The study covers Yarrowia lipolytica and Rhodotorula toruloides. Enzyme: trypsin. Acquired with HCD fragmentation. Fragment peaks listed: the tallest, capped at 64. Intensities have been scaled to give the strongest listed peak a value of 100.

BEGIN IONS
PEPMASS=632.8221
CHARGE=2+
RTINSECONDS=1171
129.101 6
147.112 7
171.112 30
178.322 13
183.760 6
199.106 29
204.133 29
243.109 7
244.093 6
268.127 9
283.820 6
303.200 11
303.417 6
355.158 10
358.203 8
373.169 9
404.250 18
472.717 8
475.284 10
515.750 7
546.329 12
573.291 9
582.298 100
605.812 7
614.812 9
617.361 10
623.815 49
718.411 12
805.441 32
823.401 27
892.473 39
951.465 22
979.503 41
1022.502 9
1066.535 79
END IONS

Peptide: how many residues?
Residues: 14.

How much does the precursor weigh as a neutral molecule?
That works out to 1263.630 Da: (m/z − 1.00728) × 2.

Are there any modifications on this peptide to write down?
The answer is no.

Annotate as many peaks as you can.
y1-H2O = 129.101 | y1 = 147.112 | a2 = 171.112 | b2 = 199.106 | y2 = 204.133 | b3-H2O = 268.127 | y3 = 303.200 | b4-H2O = 355.158 | b4 = 373.169 | y4 = 404.250 | y5 = 475.284 | y6 = 546.329 | y13-H2O²⁺ = 573.291 | y13²⁺ = 582.298 | y7 = 617.361 | precursor-H2O²⁺ = 623.815 | y8 = 718.411 | y9 = 805.441 | y10 = 892.473 | y11 = 979.503 | y12 = 1066.535

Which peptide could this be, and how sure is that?
TPSSSSTAAATVGK
Est. probability: 99%
Could also be: nothing close

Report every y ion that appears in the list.
y1, y2, y3, y4, y5, y6, y7, y8, y9, y10, y11, y12 and y13.

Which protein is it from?
FGENESH: predicted gene_3.212 protein (FGENESH: predicted gene_3.212, A0A0K3CBI9, Rhodotorula toruloides), residues 247 to 260.